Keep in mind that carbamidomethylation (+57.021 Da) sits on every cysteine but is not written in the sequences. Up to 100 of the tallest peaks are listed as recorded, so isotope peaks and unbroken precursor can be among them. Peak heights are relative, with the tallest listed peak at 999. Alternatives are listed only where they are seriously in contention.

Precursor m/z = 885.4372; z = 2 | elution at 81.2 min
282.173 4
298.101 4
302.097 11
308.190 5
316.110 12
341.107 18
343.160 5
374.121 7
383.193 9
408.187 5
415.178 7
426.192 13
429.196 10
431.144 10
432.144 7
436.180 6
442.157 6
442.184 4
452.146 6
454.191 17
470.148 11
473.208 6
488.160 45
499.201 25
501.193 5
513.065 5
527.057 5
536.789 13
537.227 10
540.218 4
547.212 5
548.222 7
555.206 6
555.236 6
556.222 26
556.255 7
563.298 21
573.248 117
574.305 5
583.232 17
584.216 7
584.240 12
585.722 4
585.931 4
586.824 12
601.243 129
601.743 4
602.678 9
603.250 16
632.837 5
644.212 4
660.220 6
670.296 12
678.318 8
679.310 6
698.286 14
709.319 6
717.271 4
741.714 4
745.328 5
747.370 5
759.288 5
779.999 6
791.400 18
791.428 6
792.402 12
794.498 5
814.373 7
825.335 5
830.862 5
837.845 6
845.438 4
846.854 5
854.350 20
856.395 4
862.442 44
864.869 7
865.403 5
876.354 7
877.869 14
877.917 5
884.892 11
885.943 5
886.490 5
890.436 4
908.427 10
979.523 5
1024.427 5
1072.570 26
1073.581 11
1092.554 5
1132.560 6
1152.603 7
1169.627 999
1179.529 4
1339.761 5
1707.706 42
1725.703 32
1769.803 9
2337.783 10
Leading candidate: GDEEGIPPIAIDMSGLR
Probability: 0.99
Mods: none; Monoisotopic mass: 1768.8665 Da; Cleavages seen: 9 of 16; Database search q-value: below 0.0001; From protein: Lymphocyte cytosolic protein 1 (L-plastin) (lcp1, A0A8D0D664); Residues: 312-328; Neutral mass: 1768.860 Da; Stretches of unproven order: G1-E3, P8-I9, M13-R17
Identified fragments: internal EEG-H2O = 298.10 | b3 = 302.10 | internal EEG = 316.11 | internal EEGI = 429.20 | b4 = 431.14 | b5-H2O = 470.15 | b5 = 488.16 | y10(2+) = 536.79 | y5 = 563.30 | a6 = 573.25 | b6-H2O = 583.23 | b6-H2O isotope = 584.24 | b6 = 601.24 | a7 = 670.30 | y6 = 678.32 | b7 = 698.29 | y7 = 791.40 | y7 isotope = 792.40 | y8 = 862.44 | b9-H2O = 890.44 | b9 = 908.43 | y10 = 1072.57 | y10 isotope = 1073.58 | b11 = 1092.55 | y11-NH3 = 1152.60 | y11 = 1169.63

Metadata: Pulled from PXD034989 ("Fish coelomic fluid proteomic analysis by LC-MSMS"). Digest: trypsin. Acquisition instrument: timsTOF Pro.